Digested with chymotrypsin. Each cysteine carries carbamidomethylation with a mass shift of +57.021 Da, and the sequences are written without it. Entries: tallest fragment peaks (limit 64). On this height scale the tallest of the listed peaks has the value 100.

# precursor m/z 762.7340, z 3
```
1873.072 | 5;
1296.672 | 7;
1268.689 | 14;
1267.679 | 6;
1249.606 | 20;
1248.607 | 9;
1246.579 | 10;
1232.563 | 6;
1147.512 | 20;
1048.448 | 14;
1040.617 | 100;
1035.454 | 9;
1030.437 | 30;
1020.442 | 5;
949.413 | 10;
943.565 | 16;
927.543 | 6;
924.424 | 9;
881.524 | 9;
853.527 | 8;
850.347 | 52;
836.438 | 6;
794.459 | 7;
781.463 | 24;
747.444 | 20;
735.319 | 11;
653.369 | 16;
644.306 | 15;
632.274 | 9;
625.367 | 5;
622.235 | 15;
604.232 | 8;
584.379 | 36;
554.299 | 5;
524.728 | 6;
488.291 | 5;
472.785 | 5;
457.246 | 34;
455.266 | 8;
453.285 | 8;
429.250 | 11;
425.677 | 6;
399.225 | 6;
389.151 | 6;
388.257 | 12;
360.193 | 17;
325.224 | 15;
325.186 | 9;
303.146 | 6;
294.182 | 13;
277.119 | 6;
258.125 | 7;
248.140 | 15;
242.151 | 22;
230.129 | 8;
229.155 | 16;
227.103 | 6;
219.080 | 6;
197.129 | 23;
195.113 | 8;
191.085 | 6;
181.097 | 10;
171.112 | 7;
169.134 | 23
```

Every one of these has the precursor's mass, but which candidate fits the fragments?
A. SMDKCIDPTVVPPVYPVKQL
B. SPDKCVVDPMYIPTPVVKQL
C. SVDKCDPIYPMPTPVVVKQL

Answer: A
How many b and y ions match? 14 for A, 1 for B and 1 for C.

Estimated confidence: very strong, 99%
Peak labels: 169.134 = VP-CO internal; 191.085 = a2+; 195.113 = PP internal; 197.129 = VP internal; 219.080 = b2+; 242.151 = y2-H2O+; 294.182 = VPP internal; 325.224 = PVK internal; 360.193 = PVY internal; 388.257 = y3+; 389.151 = CID internal; 425.677 = b7++; 453.285 = PVKQ internal; 457.246 = PPVY internal; 488.291 = YPVK internal; 524.728 = b9++; 554.299 = PPVYP internal; 584.379 = y5+; 622.235 = b5+; 653.369 = PPVYPV internal; 735.319 = b6+; 747.444 = y6+; 850.347 = b7+; 943.565 = y8+; 1030.437 = b9-H2O+; 1040.617 = y9+; 1048.448 = b9+; 1147.512 = b10+; 1246.579 = b11+